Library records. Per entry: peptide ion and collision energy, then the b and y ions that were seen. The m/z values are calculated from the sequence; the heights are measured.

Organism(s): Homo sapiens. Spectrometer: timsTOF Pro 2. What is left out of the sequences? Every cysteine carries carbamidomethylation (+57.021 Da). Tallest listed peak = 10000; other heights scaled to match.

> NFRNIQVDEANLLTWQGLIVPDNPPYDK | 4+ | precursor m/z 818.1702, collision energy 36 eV
387.206 5537 <b6^2>
418.220 2041 <b3>
436.741 4490 <b7^2>
473.219 5859 <y8^2>
494.254 2683 <b8^2>
522.256 3062 <y4>
522.753 3120 <y9^2>
532.263 1399 <b4>
558.775 1487 <b9^2>
594.294 3179 <b10^2>
619.309 8193 <y5>
645.347 2362 <b5>
651.315 2245 <b11^2>
707.857 7900 <b12^2>
728.378 4170 <y13^2>
733.352 1691 <y6>
773.405 1866 <b6>
814.923 1661 <b14^2>
821.417 3091 <y14^2>
848.378 1604 <y7>
872.474 3179 <b7>
928.483 3179 <y16^2>
945.431 10000 <y8>
971.992 2742 <b16^2>
987.501 2186 <b8>
1000.503 2449 <b17^2>
1044.500 3381 <y9>
1057.045 3293 <b18^2>
1077.565 2683 <y19^2>
1113.587 3120 <b19^2>
1116.543 1720 <b9>
1157.584 3557 <y10>
1163.121 5190 <b20^2>
1187.580 3149 <b10>
1211.647 379 <b21^2>
1270.668 1342 <y11>
1301.623 1604 <b11>
1327.689 1021 <y12>
1414.707 1808 <b12>

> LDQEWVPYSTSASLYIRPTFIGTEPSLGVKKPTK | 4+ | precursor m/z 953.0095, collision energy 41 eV
345.213 2140 <y3>
357.177 4736 <b3>
473.308 2598 <y4>
486.219 2316 <b4>
527.835 4106 <y10^2>
601.403 4351 <y5>
671.390 3333 <y13^2>
672.299 10000 <b5>
757.493 983 <y7>
771.367 5615 <b6>
957.609 1053 <y9>
978.568 2246 <y18^2>
1031.483 3264 <b8>
1035.109 3931 <y19^2>
1054.662 1754 <y10>
1104.552 1895 <b19^2>
1116.641 2106 <y20^2>
1216.699 3508 <y22^2>
1389.774 1614 <y26^2>
1519.832 1193 <y28^2>

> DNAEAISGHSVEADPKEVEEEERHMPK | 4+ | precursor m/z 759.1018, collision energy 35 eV
301.114 10000 <b3>
592.772 9595 <y9^2>
758.332 5083 <b8>
811.376 1049 <b16^2>
819.401 4355 <y13^2>
895.390 3145 <b9>
912.433 8467 <y15^2>
976.955 1774 <y16^2>
1167.045 7017 <y20^2>

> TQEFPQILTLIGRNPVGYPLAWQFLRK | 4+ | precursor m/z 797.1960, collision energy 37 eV
230.114 5576 <b2>
282.187 1992 <y4^2>
303.214 3865 <y2>
359.156 10000 <b3>
439.256 4741 <y6^2>
506.225 4224 <b4>
563.366 1952 <y4>
579.843 9004 <y9^2>
689.885 4980 <y11^2>
691.425 3826 <y5>
731.336 3545 <b6>
749.425 3545 <b13^2>
787.946 4065 <y13^2>
806.446 4143 <b14^2>
844.420 2510 <b7>
877.504 3865 <y6>
923.018 2390 <y15^2>
933.018 3425 <b17^2>
948.541 2830 <y7>
951.529 3625 <y16^2>
1008.070 837 <y17^2>
1014.549 4343 <b18^2>
1061.625 1753 <y8>
1063.076 2590 <b19^2>
1064.613 5181 <y18^2>
1115.136 3186 <y19^2>
1158.678 4502 <y9>
1171.678 4583 <y20^2>
1228.220 2830 <y21^2>
1321.742 1952 <y10>
1340.776 2749 <y23^2>
1341.741 4741 <b12>
1378.763 3069 <y11>

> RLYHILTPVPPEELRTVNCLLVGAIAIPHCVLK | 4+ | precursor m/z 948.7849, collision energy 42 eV
359.265 6875 <y3>
377.207 6875 <y6^2>
449.269 7031 <b7^2>
525.810 8804 <y9^2>
547.329 6509 <b9^2>
561.329 4114 <y10^2>
570.315 5625 <b4>
589.839 4739 <y11^2>
639.374 2291 <y12^2>
753.408 5835 <y6>
796.483 2969 <b6>
866.492 4792 <y7>
897.531 3906 <b7>
937.529 10000 <y8>
939.029 6094 <y17^2>
1050.613 2448 <y9>
1065.097 6094 <b18^2>
1093.652 3645 <b9>
1121.650 7085 <y10>
1145.112 4688 <b19^2>
1178.671 5415 <y11>
1201.654 4739 <b20^2>
1258.196 2344 <b21^2>
1277.740 4324 <y12>
1307.730 3386 <b22^2>
1350.240 4219 <y24^2>
1448.301 4844 <y26^2>
1463.820 4636 <b26^2>
1520.362 4688 <b27^2>

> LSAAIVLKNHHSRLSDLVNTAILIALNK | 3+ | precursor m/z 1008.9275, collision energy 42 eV
272.160 5586 <b3>
374.240 7988 <y3>
445.277 10000 <y4>
558.361 4580 <y5>
699.422 5249 <y13^2>
928.529 3408 <b17^2>
1058.105 6147 <y19^2>
1121.127 5864 <b21^2>
1177.669 3967 <b22^2>
1179.174 3464 <y21^2>
1285.250 503 <y23^2>

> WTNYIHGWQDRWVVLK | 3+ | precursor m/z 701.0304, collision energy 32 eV
260.197 7168 <y2>
288.134 4277 <b2>
359.265 4758 <y3>
402.177 6099 <b3>
458.334 5132 <y4>
565.241 1925 <b4>
615.343 6416 <y9^2>
643.854 10000 <y10^2>
678.325 4600 <b5>
712.383 2781 <y11^2>
729.339 5562 <b11^2>
768.925 9839 <y12^2>
800.514 3423 <y6>
815.383 2996 <b6>
850.457 5723 <y13^2>
871.913 3635 <b13^2>
872.405 4385 <b7>
907.478 6953 <y14^2>
915.541 2781 <y7>
921.447 3743 <b14^2>
958.002 4707 <y15^2>
977.989 3796 <b15^2>
1043.600 1444 <y8>
1286.700 2942 <y10>

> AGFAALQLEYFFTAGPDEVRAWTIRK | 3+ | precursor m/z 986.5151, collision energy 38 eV
347.171 7471 <b4>
418.208 5825 <b5>
515.319 8101 <y8^2>
531.293 6138 <b6>
659.351 5444 <b7>
685.881 5000 <y11^2>
714.391 7656 <y12^2>
749.910 3291 <y13^2>
772.435 4873 <b8>
873.968 8926 <y15^2>
901.478 3228 <b9>
947.502 4431 <y16^2>
1029.034 10000 <y17^2>
1029.632 3037 <y8>
1093.555 4746 <y18^2>
1150.097 5254 <y19^2>
1211.609 5698 <b11>
1214.126 4746 <y20^2>
1270.668 2025 <y21^2>
1306.187 8164 <y22^2>
1530.763 1519 <b14>

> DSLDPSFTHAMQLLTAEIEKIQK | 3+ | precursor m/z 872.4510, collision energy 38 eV
316.150 2842 <b3>
388.255 5000 <y3>
431.177 5283 <b4>
479.782 8237 <y8^2>
516.350 5684 <y4>
530.306 5684 <y9^2>
586.848 7329 <y10^2>
615.262 4092 <b6>
643.390 5625 <y11^2>
645.393 3921 <y5>
665.790 4717 <b12^2>
707.419 5171 <y12^2>
722.332 9658 <b13^2>
758.477 3181 <y6>
762.330 2842 <b7>
778.874 7612 <b14^2>
829.398 4148 <b15^2>
863.378 3694 <b8>
887.520 1477 <y7>
927.511 4944 <y16^2>
958.557 1250 <y8>
1001.046 5454 <y17^2>
1044.562 4319 <y18^2>
1050.501 5454 <b19^2>
1059.604 10000 <y9>
1093.088 6362 <y19^2>
1150.601 5737 <y20^2>
1171.091 4319 <b21^2>
1172.688 4717 <y10>
1207.143 4944 <y21^2>
1235.120 3635 <b22^2>
1285.773 3296 <y11>
1330.573 1704 <b12>
1556.741 2159 <b14>

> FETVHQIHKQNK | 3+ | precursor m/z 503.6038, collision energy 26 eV
389.214 6279 <y3>
496.751 6777 <b8^2>
516.789 4221 <y8^2>
517.309 3611 <y4>
566.323 5610 <y9^2>
616.847 10000 <y10^2>
624.828 6055 <b10^2>
654.368 5166 <y5>
681.368 6611 <y11^2>
895.511 3889 <y7>

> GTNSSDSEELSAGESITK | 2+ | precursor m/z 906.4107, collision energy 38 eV
248.160 5850 <y2>
634.341 6396 <y6>
778.285 2722 <b8>
792.410 10000 <y8>
905.494 4353 <y9>
1020.412 3945 <b10>
1107.444 3809 <b11>
1163.579 4421 <y11>
1178.481 5508 <b12>
1250.611 3877 <y12>
1365.638 3945 <y13>

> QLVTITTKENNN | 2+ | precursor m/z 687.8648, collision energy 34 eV
341.218 10000 <b3>
490.189 5464 <y4>
618.284 7900 <y5>
656.398 2942 <b6>
719.332 8823 <y6>
820.380 8066 <y7>
933.464 4202 <y8>
1014.583 4119 <b9>
1034.511 6221 <y9>

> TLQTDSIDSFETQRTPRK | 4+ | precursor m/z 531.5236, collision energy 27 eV
303.214 97 <y2>
343.198 1710 <b3>
393.241 1592 <y6^2>
443.764 2612 <y7^2>
444.245 1592 <b4>
508.286 2430 <y8^2>
559.272 1613 <b5>
581.820 2969 <y9^2>
625.336 5654 <y10^2>
646.304 2881 <b6>
657.415 1064 <y5>
682.849 10000 <y11^2>
739.392 892 <y12^2>
759.388 107 <b7>
782.908 1387 <y13^2>
840.421 527 <y14^2>
890.945 1259 <y15^2>